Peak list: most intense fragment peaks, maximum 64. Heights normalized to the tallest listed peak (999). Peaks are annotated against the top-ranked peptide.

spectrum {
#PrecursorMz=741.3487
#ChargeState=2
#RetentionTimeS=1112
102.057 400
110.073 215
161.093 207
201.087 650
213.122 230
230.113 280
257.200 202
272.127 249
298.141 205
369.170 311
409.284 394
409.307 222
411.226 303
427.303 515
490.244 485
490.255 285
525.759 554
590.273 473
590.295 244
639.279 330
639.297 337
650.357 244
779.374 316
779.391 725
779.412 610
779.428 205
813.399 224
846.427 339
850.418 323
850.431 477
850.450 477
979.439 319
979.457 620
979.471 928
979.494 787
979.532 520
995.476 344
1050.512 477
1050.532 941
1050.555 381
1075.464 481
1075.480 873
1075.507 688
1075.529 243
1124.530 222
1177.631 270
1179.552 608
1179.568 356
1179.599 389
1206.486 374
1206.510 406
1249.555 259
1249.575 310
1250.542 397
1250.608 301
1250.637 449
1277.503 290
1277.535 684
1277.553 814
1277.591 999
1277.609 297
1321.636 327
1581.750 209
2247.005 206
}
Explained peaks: y2 +AA 161.093, b4 411.226, b7 +PAA 650.357, b8 +E 779.391, b9 +A 850.431, b10 +E 979.471, b11 +A 1050.512, b12 +E 1179.552, b13 +A 1250.608, b14 +A 1321.636, Imm-E 102.057
Likeliest peptide: LPAEPAAEAEAEAAAA, fairly confident, 90%
Molecular formula: C63H100N16O25; Calculated mass: 1480.7046 Da; Matched intensity: 19%; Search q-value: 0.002; From protein: E3 ubiquitin-protein ligase RNF19B (RNF19B, Q6ZMZ0); Protein's organism: Homo sapiens; Precursor neutral mass: 1480.683 Da; Order taken from the database: L1-E4, P5-A7

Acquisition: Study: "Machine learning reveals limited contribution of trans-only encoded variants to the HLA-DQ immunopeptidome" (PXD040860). Sample: Homo sapiens. Experimental condition: run type: fraction series; strain: IHW09072; material: HLA-homozygous B lymphoblastoid cells; medium: RPMI with 15% fetal bovine serum and sodium pyruvate; extract: HLA-DQ-bound peptides (SPVL3 antibody affinity eluate); fraction: RP-HPLC fraction 20. No protease was used to prepare these peptides. MS used: TripleTOF 5600.